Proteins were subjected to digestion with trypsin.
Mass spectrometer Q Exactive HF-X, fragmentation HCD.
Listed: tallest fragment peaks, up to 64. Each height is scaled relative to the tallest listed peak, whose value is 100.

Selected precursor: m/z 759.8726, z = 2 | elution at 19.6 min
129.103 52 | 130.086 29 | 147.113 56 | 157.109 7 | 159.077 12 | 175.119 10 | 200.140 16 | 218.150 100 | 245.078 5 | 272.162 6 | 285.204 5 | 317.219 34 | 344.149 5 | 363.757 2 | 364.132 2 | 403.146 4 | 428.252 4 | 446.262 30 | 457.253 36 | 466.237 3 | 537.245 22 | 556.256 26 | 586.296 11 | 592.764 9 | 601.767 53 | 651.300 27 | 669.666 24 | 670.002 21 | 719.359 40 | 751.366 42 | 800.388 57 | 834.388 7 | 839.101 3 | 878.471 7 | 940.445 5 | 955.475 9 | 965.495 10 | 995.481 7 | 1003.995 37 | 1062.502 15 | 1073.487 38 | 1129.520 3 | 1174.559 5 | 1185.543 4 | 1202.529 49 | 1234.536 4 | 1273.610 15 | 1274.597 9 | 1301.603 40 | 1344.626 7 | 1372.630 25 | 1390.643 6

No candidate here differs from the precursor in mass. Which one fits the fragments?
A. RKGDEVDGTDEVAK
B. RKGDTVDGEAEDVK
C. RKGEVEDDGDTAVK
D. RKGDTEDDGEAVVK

Answer: A, RKGDEVDGTDEVAK. Counting the matched b and y ions gives 19 for A, 6 for B, 7 for C and 6 for D.

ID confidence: 0.99
Identified fragments: 129.103 y1-18; 130.086 y1-17; 147.113 y1; 159.077 int. GT; 200.140 y2-18; 218.150 y2; 245.078 int. DE; 285.204 b2; 317.219 y3; 403.146 int. GTDE; 428.252 y4-18; 446.262 y4; 457.253 b4; 537.245 b10^2; 586.296 b5; 592.764 b11-18^2; 601.767 b11^2; 651.300 b12^2; 719.359 y7; 751.366 prec-17^2; 800.388 b7; 834.388 y8; 940.445 b9-18; 1062.502 y10; 1073.487 b10; 1202.529 b11; 1234.536 y12; 1273.610 a12; 1301.603 b12; 1344.626 y13-18; 1372.630 b13